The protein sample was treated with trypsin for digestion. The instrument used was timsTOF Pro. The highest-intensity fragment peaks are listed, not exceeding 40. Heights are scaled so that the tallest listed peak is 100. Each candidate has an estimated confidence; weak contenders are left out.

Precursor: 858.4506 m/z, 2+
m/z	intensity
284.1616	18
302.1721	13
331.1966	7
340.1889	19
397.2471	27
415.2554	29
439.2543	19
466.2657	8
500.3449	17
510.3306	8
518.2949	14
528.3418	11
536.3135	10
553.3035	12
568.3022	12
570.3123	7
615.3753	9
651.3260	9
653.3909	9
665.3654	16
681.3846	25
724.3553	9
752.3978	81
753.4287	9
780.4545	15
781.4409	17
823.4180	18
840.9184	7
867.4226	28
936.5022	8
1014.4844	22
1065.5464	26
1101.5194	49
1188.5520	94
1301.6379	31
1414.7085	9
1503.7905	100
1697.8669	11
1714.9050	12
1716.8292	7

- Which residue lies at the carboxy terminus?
  Arginine, symbol R.

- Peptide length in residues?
  A total of 15 residues.

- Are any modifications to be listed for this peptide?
  No, there is none to report.

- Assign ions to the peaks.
  - y10+, 1188.55
- y6+, 752.40
- y9+, 1101.52
- y11+, 1301.64
- b4+, 415.26
- y7+, 867.42
- b4-H2O+, 397.25
- y8+, 1014.48
- b3-H2O+, 284.16
- a5+, 500.34
- y5+, 665.37
- y4+, 518.29
- b3+, 302.17
- b5+, 528.34
- b6+, 615.38
- y12+, 1414.71
- y11++, 651.33
- b5-H2O+, 510.33

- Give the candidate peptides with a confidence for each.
  - LSTLLSSFDSFTELR, 99%

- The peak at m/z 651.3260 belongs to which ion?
  The peak at m/z 651.3260 belongs to y11++, i.e. the last 11 residues (LSSFDSFTELR), charge 2+.

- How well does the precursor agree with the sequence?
  The calculated m/z comes out at 858.4462, for an error of +5.2 ppm.